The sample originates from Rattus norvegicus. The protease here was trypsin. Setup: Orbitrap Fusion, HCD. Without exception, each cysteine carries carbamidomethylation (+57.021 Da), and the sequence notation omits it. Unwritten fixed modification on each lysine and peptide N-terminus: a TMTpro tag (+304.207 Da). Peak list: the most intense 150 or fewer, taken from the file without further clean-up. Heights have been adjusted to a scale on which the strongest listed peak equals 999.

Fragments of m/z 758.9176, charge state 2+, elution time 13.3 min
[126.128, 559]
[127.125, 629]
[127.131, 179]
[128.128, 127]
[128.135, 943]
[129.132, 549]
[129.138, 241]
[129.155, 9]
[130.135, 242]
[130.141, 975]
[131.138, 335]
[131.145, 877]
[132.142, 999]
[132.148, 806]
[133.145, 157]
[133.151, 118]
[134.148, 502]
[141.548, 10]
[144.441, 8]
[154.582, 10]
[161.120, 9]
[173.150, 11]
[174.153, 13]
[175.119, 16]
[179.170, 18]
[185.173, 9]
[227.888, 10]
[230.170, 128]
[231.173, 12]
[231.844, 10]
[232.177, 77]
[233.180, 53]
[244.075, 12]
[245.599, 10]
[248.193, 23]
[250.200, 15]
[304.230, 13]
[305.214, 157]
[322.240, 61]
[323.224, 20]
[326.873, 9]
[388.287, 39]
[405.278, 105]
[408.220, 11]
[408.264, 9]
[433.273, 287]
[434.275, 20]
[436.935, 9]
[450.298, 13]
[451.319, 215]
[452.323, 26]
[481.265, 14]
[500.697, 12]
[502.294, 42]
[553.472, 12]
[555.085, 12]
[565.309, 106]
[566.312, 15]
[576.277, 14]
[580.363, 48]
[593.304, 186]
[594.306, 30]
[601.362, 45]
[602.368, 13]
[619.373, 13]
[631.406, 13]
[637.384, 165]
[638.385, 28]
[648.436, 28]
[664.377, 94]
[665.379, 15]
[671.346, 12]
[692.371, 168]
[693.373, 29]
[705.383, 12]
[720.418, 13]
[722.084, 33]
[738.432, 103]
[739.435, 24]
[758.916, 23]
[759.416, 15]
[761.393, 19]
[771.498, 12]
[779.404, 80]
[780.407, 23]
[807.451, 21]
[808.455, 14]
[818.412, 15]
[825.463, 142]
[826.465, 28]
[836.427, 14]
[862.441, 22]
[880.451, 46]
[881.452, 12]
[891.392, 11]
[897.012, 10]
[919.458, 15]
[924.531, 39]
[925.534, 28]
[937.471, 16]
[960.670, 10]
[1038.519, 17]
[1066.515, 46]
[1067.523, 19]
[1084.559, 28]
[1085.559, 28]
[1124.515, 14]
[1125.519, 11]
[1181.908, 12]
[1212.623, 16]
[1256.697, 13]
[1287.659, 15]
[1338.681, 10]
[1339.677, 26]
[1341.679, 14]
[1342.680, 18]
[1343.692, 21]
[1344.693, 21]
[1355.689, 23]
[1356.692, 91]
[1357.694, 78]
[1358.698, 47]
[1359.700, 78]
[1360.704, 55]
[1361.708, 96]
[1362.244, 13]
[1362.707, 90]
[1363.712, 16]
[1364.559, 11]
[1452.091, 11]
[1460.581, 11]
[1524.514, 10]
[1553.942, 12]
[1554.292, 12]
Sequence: QCVSTGEK
Confidence in the match: 99%
Formula: C51[13C]14H111N13[15N]4O21S | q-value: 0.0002 | Neutral mass: 1515.821 Da | Stretches of unproven order: none
Assigned peaks:
126.128 → tag reporter
127.125 → tag reporter
127.131 → tag reporter
128.128 → tag reporter
128.135 → tag reporter
129.132 → tag reporter
129.138 → tag reporter
130.135 → tag reporter
130.141 → tag reporter
131.138 → tag reporter
131.145 → tag reporter
132.142 → tag reporter
132.148 → tag reporter
133.145 → tag reporter
133.151 → tag reporter
134.148 → tag reporter
305.214 → intact tag
405.278 → a1
433.273 → b1
434.275 → b1 isotope
451.319 → y1
452.323 → y1 isotope
565.309 → a2
566.312 → a2 isotope
576.277 → b2-NH3
580.363 → y2
593.304 → b2
594.306 → b2 isotope
619.373 → y3-H2O
637.384 → y3
638.385 → y3 isotope
664.377 → a3
665.379 → a3 isotope
692.371 → b3
693.373 → b3 isotope
720.418 → y4-H2O
738.432 → y4
739.435 → y4 isotope
758.916 → precursor++
759.416 → precursor++ isotope
761.393 → b4-H2O
779.404 → b4
780.407 → b4 isotope
807.451 → y5-H2O
808.455 → y5-H2O isotope
825.463 → y5
826.465 → y5 isotope
862.441 → b5-H2O
880.451 → b5
881.452 → b5 isotope
919.458 → b6-H2O
924.531 → y6
925.534 → y6 isotope
937.471 → b6
1038.519 → a7
1066.515 → b7
1067.523 → b7 isotope
1084.559 → y7
1085.559 → y7 isotope